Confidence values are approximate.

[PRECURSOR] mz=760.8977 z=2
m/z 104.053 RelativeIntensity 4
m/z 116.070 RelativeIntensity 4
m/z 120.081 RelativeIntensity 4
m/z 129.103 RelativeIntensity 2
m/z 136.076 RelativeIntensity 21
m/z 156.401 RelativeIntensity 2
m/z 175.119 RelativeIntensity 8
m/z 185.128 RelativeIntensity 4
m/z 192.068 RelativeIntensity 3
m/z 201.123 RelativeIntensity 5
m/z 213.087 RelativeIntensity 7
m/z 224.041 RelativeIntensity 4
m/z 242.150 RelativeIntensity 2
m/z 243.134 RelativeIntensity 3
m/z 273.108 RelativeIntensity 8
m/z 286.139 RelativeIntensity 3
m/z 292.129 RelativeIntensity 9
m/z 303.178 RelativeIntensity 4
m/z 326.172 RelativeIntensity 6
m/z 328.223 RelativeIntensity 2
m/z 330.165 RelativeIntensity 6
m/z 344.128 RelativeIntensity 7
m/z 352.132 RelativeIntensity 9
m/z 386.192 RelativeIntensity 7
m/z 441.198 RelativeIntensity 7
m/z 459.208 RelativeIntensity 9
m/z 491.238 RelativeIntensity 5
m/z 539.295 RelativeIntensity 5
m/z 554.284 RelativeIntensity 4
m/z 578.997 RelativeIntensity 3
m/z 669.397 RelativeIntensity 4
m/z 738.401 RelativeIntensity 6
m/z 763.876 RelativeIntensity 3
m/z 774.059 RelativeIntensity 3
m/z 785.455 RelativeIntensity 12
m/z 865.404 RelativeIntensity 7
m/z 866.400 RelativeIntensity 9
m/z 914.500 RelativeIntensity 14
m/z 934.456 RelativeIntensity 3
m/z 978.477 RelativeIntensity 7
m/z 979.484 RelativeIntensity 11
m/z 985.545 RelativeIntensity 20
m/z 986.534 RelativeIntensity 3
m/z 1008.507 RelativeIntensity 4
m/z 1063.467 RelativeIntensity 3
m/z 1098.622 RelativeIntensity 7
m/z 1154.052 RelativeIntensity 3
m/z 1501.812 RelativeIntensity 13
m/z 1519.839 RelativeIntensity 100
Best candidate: MGYALAEAAVQLGAR
Est. probability: 0.99
Also possible: none
Elemental formula: C66H109N19O20S
Calculated mass: 1519.7817 Da
Cleavages seen: 7 of 14
From protein: Coenzyme A biosynthesis bifunctional protein CoaBC (coaBC, O35033)
Species: Bacillus subtilis
Residues whose order the peaks leave open: M1-Y3, A8-L12, G13-A14
Matched peaks:
y(1): 175.119
y(3): 303.178
y(8): 785.455
y(9): 914.500
y(10): 985.545
y(11): 1098.622
b(3): 352.132
AAV internal: 242.150
GYA internal: 292.129
immonium M: 104.053
immonium Y: 136.076

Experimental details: Organism: Bacillus subtilis subsp. subtilis str. 168. The sample: strain: 168. Protein digestion was performed with trypsin. MS used: Q Exactive.